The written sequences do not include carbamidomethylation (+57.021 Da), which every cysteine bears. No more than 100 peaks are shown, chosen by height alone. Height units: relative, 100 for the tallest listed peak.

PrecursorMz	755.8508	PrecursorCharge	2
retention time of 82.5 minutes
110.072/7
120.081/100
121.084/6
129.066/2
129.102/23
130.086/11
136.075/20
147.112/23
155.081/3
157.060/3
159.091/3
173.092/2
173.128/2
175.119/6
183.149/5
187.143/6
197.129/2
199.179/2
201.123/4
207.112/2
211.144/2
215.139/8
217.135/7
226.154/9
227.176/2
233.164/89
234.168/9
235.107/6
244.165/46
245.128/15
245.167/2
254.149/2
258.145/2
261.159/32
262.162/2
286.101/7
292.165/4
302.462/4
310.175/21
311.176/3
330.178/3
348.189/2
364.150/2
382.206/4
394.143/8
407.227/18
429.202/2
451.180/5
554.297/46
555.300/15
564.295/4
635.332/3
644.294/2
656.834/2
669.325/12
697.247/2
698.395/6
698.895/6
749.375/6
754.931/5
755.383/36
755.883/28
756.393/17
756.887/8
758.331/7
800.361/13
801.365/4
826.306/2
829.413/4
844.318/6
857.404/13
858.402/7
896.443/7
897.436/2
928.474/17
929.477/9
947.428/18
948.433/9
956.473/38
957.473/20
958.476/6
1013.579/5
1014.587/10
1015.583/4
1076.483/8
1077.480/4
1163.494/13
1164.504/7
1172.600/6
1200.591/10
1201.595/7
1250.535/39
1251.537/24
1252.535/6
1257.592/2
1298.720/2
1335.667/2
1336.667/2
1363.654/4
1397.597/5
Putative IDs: {"LFSSEFMDFYPK": "almost certain"}
Modifications: none | Molecular formula: C73H99N13O20S | Monoisotopic mass: 1509.6850 Da | Precursor error: +1.4 ppm | Cleavages seen: 11 of 11 | From protein: TOG domain-containing protein (100114314, A0A7M7G908) | Order not shown by the fragments: none
Peak labels:
m/z 120.081: imm. F
m/z 121.084: imm. F iso1
m/z 129.102: y1-H2O
m/z 130.086: y1-NH3
m/z 136.075: imm. Y
m/z 147.112: y1
m/z 207.112: int FS-CO
m/z 226.154: y2-H2O
m/z 233.164: a2
m/z 234.168: a2 iso1
m/z 235.107: int FS
m/z 244.165: y2
m/z 245.167: y2 iso1
m/z 261.159: b2
m/z 262.162: b2 iso1
m/z 330.178: b3-H2O
m/z 348.189: b3
m/z 364.150: int SEF
m/z 394.143: int FMD
m/z 407.227: y3
m/z 451.180: int FSSE
m/z 554.297: y4
m/z 555.300: y4 iso1
m/z 669.325: y5
m/z 800.361: y6
m/z 801.365: y6 iso1
m/z 947.428: y7
m/z 948.433: y7 iso1
m/z 1076.483: y8
m/z 1077.480: y8 iso1
m/z 1163.494: y9
m/z 1164.504: y9 iso1
m/z 1250.535: y10
m/z 1251.537: y10 iso1
m/z 1252.535: y10 iso2
m/z 1397.597: y11
Another precursor seems to contribute: RDWWNVVPFYK [z=2] - y2 310.175, b4 644.294, b5 758.331, b6 857.404, b7 956.473, b9 1200.591, b10 1363.654

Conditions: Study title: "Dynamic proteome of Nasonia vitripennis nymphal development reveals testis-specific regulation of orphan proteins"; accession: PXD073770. Species of origin: Nasonia vitripennis. For digestion, trypsin was used. Instrument: Q Exactive HF.